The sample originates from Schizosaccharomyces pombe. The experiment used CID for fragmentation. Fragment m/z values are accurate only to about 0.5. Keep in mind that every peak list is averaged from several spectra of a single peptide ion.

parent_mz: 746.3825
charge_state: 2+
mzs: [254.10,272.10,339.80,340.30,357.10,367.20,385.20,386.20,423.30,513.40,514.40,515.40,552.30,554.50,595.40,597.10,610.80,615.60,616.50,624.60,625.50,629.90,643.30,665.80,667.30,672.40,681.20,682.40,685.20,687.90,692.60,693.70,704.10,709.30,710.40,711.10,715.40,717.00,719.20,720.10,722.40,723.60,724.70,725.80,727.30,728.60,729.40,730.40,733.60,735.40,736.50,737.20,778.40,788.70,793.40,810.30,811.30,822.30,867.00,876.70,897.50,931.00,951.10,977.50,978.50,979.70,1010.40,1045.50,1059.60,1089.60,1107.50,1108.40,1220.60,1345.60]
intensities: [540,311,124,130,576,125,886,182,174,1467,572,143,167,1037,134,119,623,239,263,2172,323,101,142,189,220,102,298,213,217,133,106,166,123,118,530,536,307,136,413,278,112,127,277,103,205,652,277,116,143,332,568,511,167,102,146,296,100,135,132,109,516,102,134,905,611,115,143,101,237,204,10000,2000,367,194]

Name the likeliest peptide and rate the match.
ASLLPLSEEEFEK (99%)

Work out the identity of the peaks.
{"b3-18": 254.10, "b3": 272.10, "b4": 385.20, "b4 M+1": 386.20, "y9^2+": 554.50, "y10^2+": 610.80, "y11^2+": 667.30, "y5": 681.20, "b7": 682.40, "y6": 810.30, "y6 M+1": 811.30, "y7": 897.50, "y9-18": 1089.60, "y9": 1107.50, "y9 M+1": 1108.40, "y10": 1220.60}